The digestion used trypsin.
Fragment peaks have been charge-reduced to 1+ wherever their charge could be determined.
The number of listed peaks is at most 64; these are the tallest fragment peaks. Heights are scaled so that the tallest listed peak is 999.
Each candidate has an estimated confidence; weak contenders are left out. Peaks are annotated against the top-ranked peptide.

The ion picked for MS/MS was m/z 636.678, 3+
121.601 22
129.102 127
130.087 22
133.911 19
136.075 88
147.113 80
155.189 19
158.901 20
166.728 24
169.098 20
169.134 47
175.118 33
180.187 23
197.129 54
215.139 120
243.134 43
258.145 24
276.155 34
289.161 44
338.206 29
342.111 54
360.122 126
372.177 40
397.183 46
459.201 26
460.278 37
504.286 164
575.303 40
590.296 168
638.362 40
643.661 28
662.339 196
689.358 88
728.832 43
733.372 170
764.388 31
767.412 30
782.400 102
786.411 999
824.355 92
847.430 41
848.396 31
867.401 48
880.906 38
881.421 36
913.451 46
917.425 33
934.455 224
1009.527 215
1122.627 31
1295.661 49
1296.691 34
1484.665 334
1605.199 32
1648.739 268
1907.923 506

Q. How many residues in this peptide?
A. 18 residues.

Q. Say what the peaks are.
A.
175.118  y1+ +R
289.161  y2+ +N
590.296  y5+ +TAE
689.358  y6+ +V
786.411  y7+ +P
1295.661  y13+
243.134  b2+ +IE
372.177  b3+ +E
1009.527  b10+
1122.627  b11+ +I
215.139  a2+
397.183  internal PGGAN

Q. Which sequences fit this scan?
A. IEELKPGGANIPVTAENR, high

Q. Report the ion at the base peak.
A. Peak at m/z 786.411, assigned y7+: the last 7 residues (PVTAENR), charge 1+.

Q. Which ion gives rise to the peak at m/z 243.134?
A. Peak m/z 243.134 -> b2+: the first 2 residues (IE), charge 1+.

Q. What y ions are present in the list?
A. y1, y2, y5, y6, y7 and y13.

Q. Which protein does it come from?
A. Ubiquitin-protein ligase E3C (LOC118269654, A0A9R0EKJ6, Spodoptera frugiperda), residues 906 to 923 (not unique: other genes encoding it, 2).